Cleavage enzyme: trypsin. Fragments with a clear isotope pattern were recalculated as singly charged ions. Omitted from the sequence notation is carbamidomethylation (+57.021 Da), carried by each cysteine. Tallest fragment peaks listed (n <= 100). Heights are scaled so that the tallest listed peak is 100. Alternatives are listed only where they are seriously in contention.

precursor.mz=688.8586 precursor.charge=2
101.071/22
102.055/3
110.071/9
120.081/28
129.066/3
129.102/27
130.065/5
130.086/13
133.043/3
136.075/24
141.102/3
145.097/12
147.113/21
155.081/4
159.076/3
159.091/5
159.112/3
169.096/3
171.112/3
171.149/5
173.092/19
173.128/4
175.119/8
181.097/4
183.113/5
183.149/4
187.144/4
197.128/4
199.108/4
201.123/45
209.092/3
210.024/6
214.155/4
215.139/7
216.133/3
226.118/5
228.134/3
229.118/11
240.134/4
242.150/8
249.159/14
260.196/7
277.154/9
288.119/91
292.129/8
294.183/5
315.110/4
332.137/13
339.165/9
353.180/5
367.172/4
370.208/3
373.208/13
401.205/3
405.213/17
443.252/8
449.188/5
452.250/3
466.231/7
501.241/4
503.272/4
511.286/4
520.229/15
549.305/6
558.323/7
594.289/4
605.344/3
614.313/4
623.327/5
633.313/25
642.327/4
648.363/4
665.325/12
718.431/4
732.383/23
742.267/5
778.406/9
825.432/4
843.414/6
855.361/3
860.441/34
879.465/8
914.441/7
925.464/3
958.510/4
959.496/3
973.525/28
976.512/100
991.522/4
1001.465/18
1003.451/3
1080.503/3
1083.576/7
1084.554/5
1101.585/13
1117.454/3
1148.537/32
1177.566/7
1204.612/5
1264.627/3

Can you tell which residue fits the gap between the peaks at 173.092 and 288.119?
The peaks are 115.027 apart, matching aspartate (D) with residue mass 115.027.

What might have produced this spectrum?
{"TADIPTLAQMTSK": "high"}

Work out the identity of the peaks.
101.071 -> immonium Q; 129.102 -> y1-H2O+; 130.086 -> y1-NH3+; 145.097 -> a2+; 147.113 -> y1+; 155.081 -> b2-H2O+; 173.092 -> b2+; 216.133 -> y2-H2O+; 288.119 -> b3+; 373.208 -> a4+; 401.205 -> b4+; 466.231 -> y4+; 511.286 -> PTLAQ internal; 594.289 -> y5+; 642.327 -> PTLAQM internal; 665.325 -> y6+; 778.406 -> y7+; 879.465 -> y8+; 958.510 -> y9-H2O+; 959.496 -> y9-NH3+; 976.512 -> y9+; 1204.612 -> y11+

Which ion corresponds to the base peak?
m/z 976.512 is identified as y9+, representing the last 9 residues (PTLAQMTSK), charge 1+.